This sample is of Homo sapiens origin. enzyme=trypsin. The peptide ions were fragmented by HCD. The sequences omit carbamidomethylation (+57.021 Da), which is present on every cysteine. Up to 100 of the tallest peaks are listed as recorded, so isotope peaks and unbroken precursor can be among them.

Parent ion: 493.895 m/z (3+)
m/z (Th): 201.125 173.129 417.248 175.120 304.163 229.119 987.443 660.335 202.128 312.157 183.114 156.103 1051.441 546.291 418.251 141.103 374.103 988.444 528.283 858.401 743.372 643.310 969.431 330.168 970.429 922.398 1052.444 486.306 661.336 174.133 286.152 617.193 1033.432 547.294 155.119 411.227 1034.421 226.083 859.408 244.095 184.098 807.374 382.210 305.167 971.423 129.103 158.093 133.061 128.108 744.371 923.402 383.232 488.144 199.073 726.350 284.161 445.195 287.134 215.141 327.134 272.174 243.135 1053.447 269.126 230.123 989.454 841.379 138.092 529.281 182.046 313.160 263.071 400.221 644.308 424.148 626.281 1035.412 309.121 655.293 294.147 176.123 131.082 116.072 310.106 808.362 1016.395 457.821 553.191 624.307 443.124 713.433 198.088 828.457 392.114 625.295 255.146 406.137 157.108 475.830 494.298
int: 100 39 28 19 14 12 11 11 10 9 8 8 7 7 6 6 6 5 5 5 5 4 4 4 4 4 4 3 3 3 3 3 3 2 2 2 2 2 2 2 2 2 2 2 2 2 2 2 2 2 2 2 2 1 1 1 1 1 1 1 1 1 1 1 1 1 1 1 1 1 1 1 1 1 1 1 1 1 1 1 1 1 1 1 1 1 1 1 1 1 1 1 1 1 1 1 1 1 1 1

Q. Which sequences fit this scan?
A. DITVEDM(+15.99)NELER
Conf.: near certain
Not ruled out: none found

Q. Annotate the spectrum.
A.
ion	m/z
y1	175.120
y2	304.163
y3	417.248
y4	546.291
y5	660.335
y6	807.374
y7	922.398
y8	1051.441
y10²⁺	626.281
b2	229.119
b3	330.168
y1-H2O	157.108
y1-NH3	158.093
y2-H2O	286.152
y2-NH3	287.134
y3-NH3	400.221
y4-H2O	528.283
y5-NH3	643.310
y6-CH4SO	743.372
y7-CH4SO	858.401
y8-CH4SO	987.443
y8-H2O	1033.432
y8-NH3	1034.421
b3-H2O	312.157
b4-H2O	411.227
b6-H2O	655.293
a2	201.125
int(IT)	215.141
int(NE-H2O)	226.083
int(EL)	243.135
int(NE)	244.095
int(DM(+15.99))	263.071
int(EDM(+15.99)-H2O)	374.103
int(EDM(+15.99))	392.114
int(TVED)	445.195
y1 isotope	176.123
a2 isotope	202.128
b2 isotope	230.123
y2 isotope	305.167
b3-H2O isotope	313.160
y3 isotope	418.251
y4-H2O isotope	529.281
y4 isotope	547.294
y5-NH3 isotope	644.308
y5 isotope	661.336
y6-CH4SO isotope	744.371
y7-CH4SO isotope	859.408
y7 isotope	923.402
y8-CH4SO isotope	988.444
y8-CH4SO 2nd isotope	989.454
y8 isotope	1052.444
y8 2nd isotope	1053.447

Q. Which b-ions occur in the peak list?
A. b2 and b3.

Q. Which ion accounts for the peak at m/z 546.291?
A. Peak m/z 546.291 -> y4: the last 4 residues (ELER), charge 1+.